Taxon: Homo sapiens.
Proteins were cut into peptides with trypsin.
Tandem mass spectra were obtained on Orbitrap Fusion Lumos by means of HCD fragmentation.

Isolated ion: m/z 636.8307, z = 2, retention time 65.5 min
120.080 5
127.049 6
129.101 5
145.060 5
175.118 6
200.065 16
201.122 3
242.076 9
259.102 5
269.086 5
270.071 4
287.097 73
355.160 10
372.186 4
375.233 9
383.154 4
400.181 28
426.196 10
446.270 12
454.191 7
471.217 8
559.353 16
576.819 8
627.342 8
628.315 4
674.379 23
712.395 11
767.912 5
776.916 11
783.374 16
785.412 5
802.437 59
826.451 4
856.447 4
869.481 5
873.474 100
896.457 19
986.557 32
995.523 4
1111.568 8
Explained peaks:
ion	m/z
a(1)	145.060
y(1)	175.118
internal-TV	201.122
a(2)	259.102
b(2)-H2O	269.086
b(2)-NH3	270.071
b(2)	287.097
a(3)	372.186
y(3)	375.233
b(3)-NH3	383.154
b(3)	400.181
y(4)	446.270
b(4)-NH3	454.191
b(4)	471.217
y(5)	559.353
p-NH3++	628.315
y(6)	674.379
y(7)-NH3	785.412
y(7)	802.437
y(8)-NH3	856.447
y(8)	873.474
y(9)	986.557
Candidate peptides: {"[Carbamidomethyl]-DNLAQDLATVR": 0.50, "D[Carbamidomethyl]NLAQDLATVR": 0.15}
Same sequence; the site is what is uncertain.
Neutral mass: 1271.647 Da